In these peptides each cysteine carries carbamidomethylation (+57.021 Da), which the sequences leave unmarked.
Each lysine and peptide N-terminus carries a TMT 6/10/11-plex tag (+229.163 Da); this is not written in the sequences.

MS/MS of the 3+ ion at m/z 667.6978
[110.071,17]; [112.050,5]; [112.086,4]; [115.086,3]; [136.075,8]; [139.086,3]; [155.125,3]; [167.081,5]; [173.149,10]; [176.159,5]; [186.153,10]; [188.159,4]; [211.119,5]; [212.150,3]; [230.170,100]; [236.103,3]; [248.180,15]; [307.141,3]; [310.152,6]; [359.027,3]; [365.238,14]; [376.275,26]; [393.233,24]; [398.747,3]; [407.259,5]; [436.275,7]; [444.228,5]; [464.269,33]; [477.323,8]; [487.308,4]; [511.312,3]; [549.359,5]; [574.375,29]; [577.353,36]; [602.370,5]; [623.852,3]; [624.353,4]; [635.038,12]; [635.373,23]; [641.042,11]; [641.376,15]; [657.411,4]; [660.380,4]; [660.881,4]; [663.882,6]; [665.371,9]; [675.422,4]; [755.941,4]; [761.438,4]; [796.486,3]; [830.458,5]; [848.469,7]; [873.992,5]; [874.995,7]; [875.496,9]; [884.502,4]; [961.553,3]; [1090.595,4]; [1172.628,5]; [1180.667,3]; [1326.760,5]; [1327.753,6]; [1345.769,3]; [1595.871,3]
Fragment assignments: 376.275: y1; 477.323: y2; 574.375: y3; 393.233: b1; 464.269: b2; 577.353: b3; 761.438: b5; 848.469: b6; 961.553: b7; 1090.595: b8; 623.852: b9++; 657.411: y4-H3PO4; 407.259: y5-H3PO4++; 1326.760: y10-H3PO4; 663.882: y10-H3PO4++; 755.941: y12-H3PO4++; 830.458: b6-H2O; 665.371: b10-H3PO4++; 365.238: a1; 436.275: a2; 549.359: a3; 635.038: p-H3PO4+++; 112.086: Imm-R-NH3; 136.075: Imm-Y; 230.170: cleaved tag; 624.353: b9++ iso1; 635.373: p-H3PO4+++ iso1; 1327.753: y10-H3PO4 iso1
Proposed sequence: YALPSSLERT[+79.9663]PTK (very strong, 99%)
Modifications: phosphorylation on T10 | Formula: C81[13C]8H148N19[15N]2O28P | Monoisotopic mass: 2000.0749 Da | Matched intensity: 66% | Bonds covered: 11 of 12 | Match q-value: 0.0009 | Protein: YEATS domain-containing protein 2 (YEATS2, Q9ULM3) | Position in protein: 398-410 | Precursor neutral mass: 2000.072 Da | Residues whose order the peaks leave open: P4-S5

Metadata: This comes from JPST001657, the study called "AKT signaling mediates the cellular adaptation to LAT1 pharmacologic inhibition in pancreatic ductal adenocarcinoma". organism=Homo sapiens. Proteolysis was carried out with trypsin. The mass spectrometer was Q Exactive.